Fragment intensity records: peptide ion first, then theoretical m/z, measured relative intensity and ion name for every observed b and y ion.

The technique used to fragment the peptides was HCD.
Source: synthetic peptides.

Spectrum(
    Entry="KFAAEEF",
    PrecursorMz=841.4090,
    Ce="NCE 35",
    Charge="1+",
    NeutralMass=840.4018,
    ms2={
    547.287: (1.00, "b5+"),
    347.208: (0.98, "b3+"),
    418.245: (0.98, "b4+"),
    166.086: (0.76, "y1+"),
    676.330: (0.62, "b6+"),
    276.171: (0.33, "b2+"),
    295.129: (0.26, "y2+"),
    424.171: (0.10, "y3+"),
    566.246: (0.10, "y5+"),
    495.209: (0.07, "y4+")
}
)

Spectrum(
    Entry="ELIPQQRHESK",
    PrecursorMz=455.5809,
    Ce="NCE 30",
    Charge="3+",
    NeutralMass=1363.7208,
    ms2={
    505.262: (1.00, "y8++"),
    561.804: (0.11, "y9++"),
    234.145: (0.08, "y2+"),
    243.134: (0.05, "b2+"),
    456.736: (0.05, "y7++"),
    784.406: (0.04, "y6+"),
    912.465: (0.03, "y7+"),
    147.113: (0.02, "y1+"),
    500.246: (0.01, "y4+"),
    656.347: (0.01, "y5+")
}
)

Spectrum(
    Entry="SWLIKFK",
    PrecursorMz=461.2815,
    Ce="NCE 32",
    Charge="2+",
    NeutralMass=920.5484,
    ms2={
    648.444: (1.00, "y5+"),
    274.119: (0.88, "b2+"),
    535.360: (0.45, "y4+"),
    294.181: (0.40, "y2+"),
    422.276: (0.37, "y3+"),
    387.203: (0.12, "b3+"),
    147.113: (0.08, "y1+"),
    417.765: (0.07, "y6++"),
    324.726: (0.03, "y5++"),
    834.524: (0.03, "y6+"),
    500.287: (0.01, "b4+"),
    775.450: (0.01, "b6+")
}
)